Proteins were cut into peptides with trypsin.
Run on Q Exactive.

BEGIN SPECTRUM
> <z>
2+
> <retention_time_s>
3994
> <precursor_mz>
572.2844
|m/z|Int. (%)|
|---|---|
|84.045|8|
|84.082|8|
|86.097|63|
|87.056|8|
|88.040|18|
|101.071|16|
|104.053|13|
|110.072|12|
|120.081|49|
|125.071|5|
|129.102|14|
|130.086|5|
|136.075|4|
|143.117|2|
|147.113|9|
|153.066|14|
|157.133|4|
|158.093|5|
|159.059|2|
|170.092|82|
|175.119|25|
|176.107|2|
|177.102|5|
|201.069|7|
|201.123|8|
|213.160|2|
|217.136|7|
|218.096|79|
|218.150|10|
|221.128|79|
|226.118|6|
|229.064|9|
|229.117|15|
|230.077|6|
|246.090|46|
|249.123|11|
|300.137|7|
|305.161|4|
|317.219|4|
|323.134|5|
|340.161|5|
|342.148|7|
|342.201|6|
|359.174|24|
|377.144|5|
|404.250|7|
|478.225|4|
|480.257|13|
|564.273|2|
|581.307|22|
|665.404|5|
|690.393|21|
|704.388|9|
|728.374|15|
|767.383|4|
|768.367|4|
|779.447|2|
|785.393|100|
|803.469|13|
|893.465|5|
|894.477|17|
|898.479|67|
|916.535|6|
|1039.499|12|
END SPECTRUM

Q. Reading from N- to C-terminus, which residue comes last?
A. Arginine [R].

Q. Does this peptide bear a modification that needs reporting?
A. Negative.

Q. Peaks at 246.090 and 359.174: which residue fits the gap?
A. The distance between the peaks is 113.084, which fits the residue mass of leucine or isoleucine (L/I), 113.084.

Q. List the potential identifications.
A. {"NMLGFTGTFR": "99%"}

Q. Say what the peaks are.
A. 86.097 is imm L/I, 87.056 is a1, 104.053 is imm M, 120.081 is imm F, 158.093 is y1-NH3, 175.119 is y1, 218.096 is a2, 221.128 is int FT-CO, 229.064 is b2-NH3, 246.090 is b2, 249.123 is int FT, 305.161 is y2-NH3, 342.148 is b3-NH3, 359.174 is b3, 480.257 is y4, 564.273 is y5-NH3, 581.307 is y5, 728.374 is y6, 767.383 is y7-H2O, 768.367 is y7-NH3, 785.393 is y7, 898.479 is y8

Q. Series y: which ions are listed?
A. y1, y4, y5, y6, y7 and y8.

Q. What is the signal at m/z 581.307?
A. m/z 581.307 corresponds to y5, i.e. the last 5 residues (TGTFR), charge 1+.

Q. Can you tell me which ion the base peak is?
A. The ion observed at m/z 785.393 is y7. It represents the last 7 residues (GFTGTFR), charge 1+.